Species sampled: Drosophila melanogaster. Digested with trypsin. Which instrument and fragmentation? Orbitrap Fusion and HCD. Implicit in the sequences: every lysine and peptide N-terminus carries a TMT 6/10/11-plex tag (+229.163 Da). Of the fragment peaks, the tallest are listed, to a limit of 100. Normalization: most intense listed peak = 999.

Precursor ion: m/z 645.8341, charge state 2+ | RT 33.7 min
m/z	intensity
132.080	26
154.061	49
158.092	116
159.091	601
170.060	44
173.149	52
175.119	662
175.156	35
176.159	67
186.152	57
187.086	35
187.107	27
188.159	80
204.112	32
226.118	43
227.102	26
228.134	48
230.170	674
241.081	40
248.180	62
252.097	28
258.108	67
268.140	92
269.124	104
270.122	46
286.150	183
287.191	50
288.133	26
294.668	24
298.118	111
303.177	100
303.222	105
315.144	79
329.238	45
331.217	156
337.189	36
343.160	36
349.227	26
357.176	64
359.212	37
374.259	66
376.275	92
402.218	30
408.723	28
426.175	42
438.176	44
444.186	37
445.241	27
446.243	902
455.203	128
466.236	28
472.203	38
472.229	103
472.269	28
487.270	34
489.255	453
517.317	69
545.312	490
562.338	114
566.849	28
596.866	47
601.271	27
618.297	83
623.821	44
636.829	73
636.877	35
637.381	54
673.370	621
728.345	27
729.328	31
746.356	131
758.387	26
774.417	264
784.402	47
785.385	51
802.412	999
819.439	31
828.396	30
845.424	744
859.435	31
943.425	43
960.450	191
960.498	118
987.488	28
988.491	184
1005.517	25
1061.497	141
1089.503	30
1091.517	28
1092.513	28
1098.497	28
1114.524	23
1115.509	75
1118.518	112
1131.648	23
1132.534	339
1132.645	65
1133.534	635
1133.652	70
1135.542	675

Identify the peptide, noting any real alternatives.
* TDVQEWQR - very strong, 99%

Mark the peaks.
- 158.092: y1-NH3
- 159.091: immonium W
- 175.119: y1
- 228.134: int VQ
- 230.170: intact tag
- 258.108: int QE
- 286.150: y2-NH3
- 303.177: y2
- 303.222: a1
- 315.144: int WQ
- 331.217: b1
- 343.160: int DVQ
- 357.176: int VQE
- 426.175: int QEW-H2O
- 444.186: int QEW
- 446.243: b2
- 472.203: int DVQE
- 472.229: y3-NH3
- 489.255: y3
- 517.317: a3
- 545.312: b3
- 601.271: y4-NH3
- 618.297: y4
- 636.829: prec-H2O²⁺
- 673.370: b4
- 728.345: y5-H2O
- 729.328: y5-NH3
- 746.356: y5
- 774.417: a5
- 784.402: b5-H2O
- 785.385: b5-NH3
- 802.412: b5
- 828.396: y6-NH3
- 845.424: y6
- 943.425: y7-NH3
- 960.450: y7
- 960.498: a6
- 988.491: b6

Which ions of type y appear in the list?
y1, y2, y3, y4, y5, y6 and y7.

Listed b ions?
b1, b2, b3, b4, b5 and b6.